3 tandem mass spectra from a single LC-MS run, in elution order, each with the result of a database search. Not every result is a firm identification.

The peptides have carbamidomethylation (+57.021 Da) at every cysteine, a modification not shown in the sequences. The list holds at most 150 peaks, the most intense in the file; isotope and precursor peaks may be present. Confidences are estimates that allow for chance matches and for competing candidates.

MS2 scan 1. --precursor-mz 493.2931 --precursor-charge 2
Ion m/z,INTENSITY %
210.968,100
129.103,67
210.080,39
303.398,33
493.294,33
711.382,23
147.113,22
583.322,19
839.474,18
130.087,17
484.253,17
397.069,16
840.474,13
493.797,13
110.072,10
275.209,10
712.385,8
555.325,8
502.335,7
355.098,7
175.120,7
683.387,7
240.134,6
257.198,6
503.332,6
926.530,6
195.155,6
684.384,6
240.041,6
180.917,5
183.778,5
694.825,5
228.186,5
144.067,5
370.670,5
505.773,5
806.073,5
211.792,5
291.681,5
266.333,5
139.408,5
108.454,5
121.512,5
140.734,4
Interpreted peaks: y1-H2O at 129.103, parent++ at 493.294, b6 at 711.382, y1 at 147.113, b5 at 583.322, b7 at 839.474, y1-NH3 at 130.087, b4 at 484.253, b7 M+1 at 840.474, parent++ M+1 at 493.797, y2 at 275.209, b6 M+1 at 712.385, a5 at 555.325, y4 at 502.335, a6 at 683.387, y2-H2O at 257.198, a6 M+1 at 684.384
Candidate: RTPEVQKK
Chance of being right: 0.80
Runners-up: other 0.20

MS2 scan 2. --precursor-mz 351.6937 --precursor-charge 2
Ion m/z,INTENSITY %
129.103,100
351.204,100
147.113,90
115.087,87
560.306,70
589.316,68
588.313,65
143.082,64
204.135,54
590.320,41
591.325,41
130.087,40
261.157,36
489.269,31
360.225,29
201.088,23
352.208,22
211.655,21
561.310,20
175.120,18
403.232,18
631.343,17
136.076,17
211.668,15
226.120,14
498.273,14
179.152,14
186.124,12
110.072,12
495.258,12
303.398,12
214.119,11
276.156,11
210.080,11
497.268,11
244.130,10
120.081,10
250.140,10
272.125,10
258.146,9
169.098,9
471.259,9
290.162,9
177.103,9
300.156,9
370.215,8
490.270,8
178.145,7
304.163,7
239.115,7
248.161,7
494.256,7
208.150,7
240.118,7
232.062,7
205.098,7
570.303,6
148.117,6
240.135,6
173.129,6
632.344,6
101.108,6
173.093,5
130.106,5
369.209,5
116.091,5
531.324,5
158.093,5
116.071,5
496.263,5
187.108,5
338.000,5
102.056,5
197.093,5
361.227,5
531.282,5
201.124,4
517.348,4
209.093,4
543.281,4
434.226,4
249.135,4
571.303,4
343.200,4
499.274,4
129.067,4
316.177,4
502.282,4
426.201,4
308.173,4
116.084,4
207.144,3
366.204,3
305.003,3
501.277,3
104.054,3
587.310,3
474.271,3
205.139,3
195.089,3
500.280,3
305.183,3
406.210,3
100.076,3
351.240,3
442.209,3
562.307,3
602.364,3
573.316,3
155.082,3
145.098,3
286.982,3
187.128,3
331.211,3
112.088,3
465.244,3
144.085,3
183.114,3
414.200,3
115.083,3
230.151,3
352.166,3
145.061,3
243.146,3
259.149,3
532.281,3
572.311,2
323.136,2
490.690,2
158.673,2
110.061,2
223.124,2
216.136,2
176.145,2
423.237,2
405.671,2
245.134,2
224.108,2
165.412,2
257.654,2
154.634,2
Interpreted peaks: y1-H2O at 129.103, y1 at 147.113, a2 at 115.087, y5 at 560.306, b2 at 143.082, y1-NH3 at 130.087, y2 at 261.157, y4 at 489.269, y3 at 360.225, y5 M+1 at 561.310, y6 at 631.343, a3 at 186.124, b3 at 214.119, y2-NH3 at 244.130, AAE internal at 272.125, y4-H2O at 471.259, AEV internal at 300.156, y4 M+1 at 490.270, y1 M+1 at 148.117, y6 M+1 at 632.344, imm K at 101.108, y1-H2O M+1 at 130.106, a2 M+1 at 116.091, imm E at 102.056, y3 M+1 at 361.227, y5-NH3 at 543.281, y3-NH3 at 343.200, y6++ at 316.177, a3 M+1 at 187.128, b2 M+1 at 144.085, AEVN internal at 414.200, y2-H2O at 243.146, y2-NH3 M+1 at 245.134
Candidate: AAAEVNK
Chance of being right: 0.95
Mods: none
Calculated monoisotopic mass: 701.3708 Da
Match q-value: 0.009

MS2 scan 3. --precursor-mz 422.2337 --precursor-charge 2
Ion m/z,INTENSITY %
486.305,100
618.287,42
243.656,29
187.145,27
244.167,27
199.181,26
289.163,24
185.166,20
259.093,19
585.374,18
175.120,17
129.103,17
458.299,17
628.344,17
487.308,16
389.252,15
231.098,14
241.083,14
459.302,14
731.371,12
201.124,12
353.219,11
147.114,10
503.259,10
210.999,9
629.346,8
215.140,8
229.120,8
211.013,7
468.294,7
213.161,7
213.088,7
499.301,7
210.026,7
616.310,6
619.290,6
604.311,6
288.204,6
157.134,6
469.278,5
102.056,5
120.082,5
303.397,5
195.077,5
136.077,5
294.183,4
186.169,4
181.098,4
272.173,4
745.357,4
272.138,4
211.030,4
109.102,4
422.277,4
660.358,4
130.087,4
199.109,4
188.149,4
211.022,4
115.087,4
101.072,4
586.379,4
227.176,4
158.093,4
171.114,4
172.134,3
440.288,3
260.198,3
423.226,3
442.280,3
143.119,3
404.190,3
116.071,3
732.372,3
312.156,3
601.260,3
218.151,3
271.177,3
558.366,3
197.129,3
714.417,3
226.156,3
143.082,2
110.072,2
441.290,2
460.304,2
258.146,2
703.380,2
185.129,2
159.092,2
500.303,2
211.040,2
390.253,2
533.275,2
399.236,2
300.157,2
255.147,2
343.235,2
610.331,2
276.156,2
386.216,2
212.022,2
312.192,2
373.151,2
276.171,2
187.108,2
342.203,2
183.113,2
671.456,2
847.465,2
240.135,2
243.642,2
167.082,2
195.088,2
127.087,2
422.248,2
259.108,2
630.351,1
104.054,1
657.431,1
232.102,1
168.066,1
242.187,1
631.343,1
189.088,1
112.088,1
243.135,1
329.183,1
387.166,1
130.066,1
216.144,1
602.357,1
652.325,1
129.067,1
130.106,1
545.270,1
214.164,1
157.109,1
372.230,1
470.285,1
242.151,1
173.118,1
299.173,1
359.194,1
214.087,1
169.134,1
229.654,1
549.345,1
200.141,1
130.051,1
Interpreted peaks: y4 at 486.305, y4++ at 243.656, b2 at 259.093, y5 at 585.374, y1 at 175.120, y4 M+1 at 487.308, y3 at 389.252, a2 at 231.098, b2-H2O at 241.083, y4-H2O at 468.294, y2 at 288.204, y4-NH3 at 469.278, a1 at 102.056, PTI-H2O internal at 294.183, y5 M+1 at 586.379, y1-NH3 at 158.093, y2-NH3 at 271.177, y6 at 714.417, y3 M+1 at 390.253, PTI internal at 312.192, a2 M+1 at 232.102, imm R-NH3 at 112.088, y1-H2O at 157.109, y4-NH3 M+1 at 470.285
Candidate: EEVPTIR
Chance of being right: 0.98
Mods: none
Calculated monoisotopic mass: 842.4498 Da
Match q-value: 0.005

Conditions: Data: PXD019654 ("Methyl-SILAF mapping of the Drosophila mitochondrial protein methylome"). Material from Drosophila melanogaster was analysed. Peptides were produced with trypsin as the protease. The data were collected using HCD fragmentation.